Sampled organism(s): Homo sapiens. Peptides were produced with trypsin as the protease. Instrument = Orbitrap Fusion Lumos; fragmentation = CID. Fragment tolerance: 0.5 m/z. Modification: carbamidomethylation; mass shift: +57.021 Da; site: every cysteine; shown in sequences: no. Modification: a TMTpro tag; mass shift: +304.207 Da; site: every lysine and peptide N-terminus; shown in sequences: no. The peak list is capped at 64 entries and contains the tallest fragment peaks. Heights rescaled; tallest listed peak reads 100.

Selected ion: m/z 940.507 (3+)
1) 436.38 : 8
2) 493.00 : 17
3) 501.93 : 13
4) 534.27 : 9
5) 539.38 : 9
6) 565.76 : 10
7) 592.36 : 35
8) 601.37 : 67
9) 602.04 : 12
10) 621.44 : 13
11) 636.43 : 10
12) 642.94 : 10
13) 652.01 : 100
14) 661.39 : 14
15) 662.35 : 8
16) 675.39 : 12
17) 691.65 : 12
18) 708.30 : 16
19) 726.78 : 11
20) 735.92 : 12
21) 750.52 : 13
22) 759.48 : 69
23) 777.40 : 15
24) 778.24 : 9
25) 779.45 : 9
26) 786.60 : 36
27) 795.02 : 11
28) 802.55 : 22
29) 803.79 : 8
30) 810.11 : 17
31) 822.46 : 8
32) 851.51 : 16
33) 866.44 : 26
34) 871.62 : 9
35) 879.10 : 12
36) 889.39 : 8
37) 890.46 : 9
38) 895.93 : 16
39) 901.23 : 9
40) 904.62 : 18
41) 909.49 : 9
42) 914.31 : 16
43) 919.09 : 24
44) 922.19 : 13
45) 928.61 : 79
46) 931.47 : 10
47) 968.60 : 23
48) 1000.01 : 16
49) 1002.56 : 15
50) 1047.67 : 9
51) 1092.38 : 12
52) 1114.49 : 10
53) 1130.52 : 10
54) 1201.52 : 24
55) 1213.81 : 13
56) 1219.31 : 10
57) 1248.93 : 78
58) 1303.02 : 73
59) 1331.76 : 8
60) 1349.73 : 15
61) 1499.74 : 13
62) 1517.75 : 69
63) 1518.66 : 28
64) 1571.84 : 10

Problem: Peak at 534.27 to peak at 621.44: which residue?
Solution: The two peaks differ by 87.17; this matches serine (S), residue mass 87.03.

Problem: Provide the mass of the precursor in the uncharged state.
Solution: 2818.499 Da, calculated as (m/z − 1.00728) × 3.

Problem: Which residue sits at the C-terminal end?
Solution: Arginine, symbol R.

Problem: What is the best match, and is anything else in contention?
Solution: SSLPISLQATPATPATLSASSSAGGSR (0.99)

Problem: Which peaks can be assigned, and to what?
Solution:
  534.27 y6
  621.44 y7
  708.30 y8
  866.44 y10
  1349.73 y15
  675.39 y15²⁺
  1517.75 y17
  759.48 y17²⁺
  810.11 y18²⁺
  909.49 y20²⁺
  1114.49 y24²⁺
  592.36 b3
  802.55 b5
  1002.56 b7
  601.37 b9²⁺
  652.01 b10²⁺
  1571.84 b13
  786.60 b13²⁺
  1499.74 y17-H2O
  750.52 y17-H2O²⁺
  871.62 b6-H2O
  968.60 b17-H2O²⁺
  1047.67 b19-H2O²⁺
  1213.81 b23-H2O²⁺
  661.39 a4
  1518.66 y17 M+1

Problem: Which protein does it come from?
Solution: Transcription factor E3 (TFE3, P19532), residues 76 to 102.

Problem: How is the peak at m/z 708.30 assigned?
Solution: That peak, m/z 708.30, is y8: the last 8 residues (SSSAGGSR), charge 1+.

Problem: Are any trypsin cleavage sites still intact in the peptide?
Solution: Count: 0.